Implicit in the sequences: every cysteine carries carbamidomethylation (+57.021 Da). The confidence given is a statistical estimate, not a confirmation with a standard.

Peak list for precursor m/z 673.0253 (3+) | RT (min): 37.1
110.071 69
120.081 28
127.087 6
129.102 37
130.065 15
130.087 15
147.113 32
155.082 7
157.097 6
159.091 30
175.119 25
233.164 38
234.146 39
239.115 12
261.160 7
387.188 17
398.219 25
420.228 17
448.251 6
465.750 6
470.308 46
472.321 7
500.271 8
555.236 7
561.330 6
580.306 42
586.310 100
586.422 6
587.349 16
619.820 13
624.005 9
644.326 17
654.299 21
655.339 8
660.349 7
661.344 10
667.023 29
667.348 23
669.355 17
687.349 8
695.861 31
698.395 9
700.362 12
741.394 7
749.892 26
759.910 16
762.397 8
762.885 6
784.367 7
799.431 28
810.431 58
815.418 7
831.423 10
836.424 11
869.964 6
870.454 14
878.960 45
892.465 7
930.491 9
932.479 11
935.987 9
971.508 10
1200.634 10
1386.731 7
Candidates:
* FIHTKPNRFEEVVWSK [99%]
Modifications: none
Formula: C95H141N25O24
Calculated monoisotopic mass: 2016.0581 Da
Precursor error: -2.0 ppm
Intensity explained: 64%
Bonds covered: 10 of 15
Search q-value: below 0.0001
Assignments: 110.07 (H immonium), 120.08 (F immonium), 129.10 (y1-H2O), 130.09 (y1-NH3), 147.11 (y1), 159.09 (W immonium), 233.16 (a2), 234.15 (y2), 239.12 (int HT), 261.16 (b2), 398.22 (b3), 420.23 (y3), 586.31 (y14 3+), 624.01 (y15 3+), 667.02 (p-H2O 3+), 667.35 (p-NH3 3+), 687.35 (y11-NH3 2+), 695.86 (y11 2+), 700.36 (b11 2+), 749.89 (b12 2+), 759.91 (y12 2+), 799.43 (b13 2+), 810.43 (y13 2+), 869.96 (y14-H2O 2+), 870.45 (y14-NH3 2+), 878.96 (y14 2+), 892.47 (b14 2+), 935.99 (b15 2+)

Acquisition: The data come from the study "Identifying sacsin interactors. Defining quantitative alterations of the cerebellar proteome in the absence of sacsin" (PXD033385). Organisms in this study: Homo sapiens and Mus musculus. The sample: strain: C57BL/6; material: cerebellum; genotype: wild type; extract: whole tissue lysate (8 M urea); method: Orbitrap Exploris 480. Cleavage enzyme: trypsin. Ions fragmented via HCD.